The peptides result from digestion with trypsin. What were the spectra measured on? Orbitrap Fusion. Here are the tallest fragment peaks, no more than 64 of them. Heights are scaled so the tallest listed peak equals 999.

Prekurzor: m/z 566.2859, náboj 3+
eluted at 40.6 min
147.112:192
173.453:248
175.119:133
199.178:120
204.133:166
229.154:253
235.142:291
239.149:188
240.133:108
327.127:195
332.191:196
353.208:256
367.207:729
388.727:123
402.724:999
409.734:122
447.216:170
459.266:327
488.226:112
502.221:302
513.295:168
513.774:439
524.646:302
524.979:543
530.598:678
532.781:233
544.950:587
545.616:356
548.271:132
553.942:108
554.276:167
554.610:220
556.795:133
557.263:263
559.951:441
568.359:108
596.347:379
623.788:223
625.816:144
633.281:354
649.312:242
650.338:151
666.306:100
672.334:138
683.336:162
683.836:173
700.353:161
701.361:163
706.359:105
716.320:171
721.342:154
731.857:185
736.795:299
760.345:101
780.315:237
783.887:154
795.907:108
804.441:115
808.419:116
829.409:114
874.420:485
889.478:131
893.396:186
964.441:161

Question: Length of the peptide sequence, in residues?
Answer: 17 amino acid residues.

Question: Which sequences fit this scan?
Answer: VRPGSVHALM(+15.99)GEN(+0.98)GAGK (0.99)

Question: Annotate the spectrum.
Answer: y1 (147.112); y2 (204.133); b2-NH3 (239.149); y4 (332.191); b7++ (367.207); b8++ (402.724); y5 (447.216); b9++ (459.266); b10++ (532.781); prec-CH4SO+++ (544.950); b6 (596.347); b12++ (625.816); y7 (633.281); b13++ (683.336); b13++ isotope (683.836); y8-CH4SO (716.320); y15++ (721.342); y8 (780.315); b8 (804.441); y9 (893.396); y10 (964.441)